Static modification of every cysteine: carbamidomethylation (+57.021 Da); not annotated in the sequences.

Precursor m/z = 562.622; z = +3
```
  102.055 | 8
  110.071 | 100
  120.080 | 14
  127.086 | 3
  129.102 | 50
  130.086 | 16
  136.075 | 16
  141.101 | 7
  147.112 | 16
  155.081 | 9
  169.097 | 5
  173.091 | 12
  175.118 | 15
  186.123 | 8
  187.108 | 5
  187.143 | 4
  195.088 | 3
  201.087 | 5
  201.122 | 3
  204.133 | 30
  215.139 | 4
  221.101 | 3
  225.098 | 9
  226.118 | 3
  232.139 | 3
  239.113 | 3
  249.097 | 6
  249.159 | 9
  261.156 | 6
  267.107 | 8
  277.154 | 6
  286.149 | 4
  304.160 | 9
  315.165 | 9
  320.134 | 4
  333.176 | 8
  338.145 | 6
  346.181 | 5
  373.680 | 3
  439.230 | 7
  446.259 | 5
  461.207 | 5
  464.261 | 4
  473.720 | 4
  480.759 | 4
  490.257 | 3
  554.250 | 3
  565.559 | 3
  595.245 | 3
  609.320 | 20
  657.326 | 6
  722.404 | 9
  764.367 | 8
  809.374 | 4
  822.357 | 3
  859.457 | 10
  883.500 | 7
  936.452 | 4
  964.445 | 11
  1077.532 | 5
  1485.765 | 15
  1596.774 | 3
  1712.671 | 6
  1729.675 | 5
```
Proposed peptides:
1) AEHSSTITHLYLEGK [0.99]
Mods: none | Chemical formula: C74H116N20O25 | Calculated monoisotopic mass: 1684.8420 Da | Order taken from the database: A1-E2, S4-I7
Labelled peaks:
imm. E	102.06
imm. H	110.07
y1-18	129.10
y1-17	130.09
imm. Y	136.08
y1	147.11
a2	173.09
y2-18	186.12
y2-17	187.11
TI-28 internal	187.14
b2	201.09
y2	204.13
TI internal	215.14
TH-18 internal	221.10
HS internal	225.10
TH internal	239.11
EH-18 internal	249.10
LY-28 internal	249.16
EH internal	267.11
LY internal	277.15
y3-18	315.17
b3-18	320.13
y3	333.18
b3	338.15
y4	446.26
b9-18(2+)	473.72
y8(2+)	480.76
b6-18	595.25
y5	609.32
y6	722.40
b8-18	809.37
y7	859.46
a9	936.45
b9	964.45
b10	1077.53
y13	1485.77

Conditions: The sample was digested using trypsin. MS used: Q Exactive. Multiply charged fragments may be listed at their singly charged m/z, since the data were charge-deconvoluted.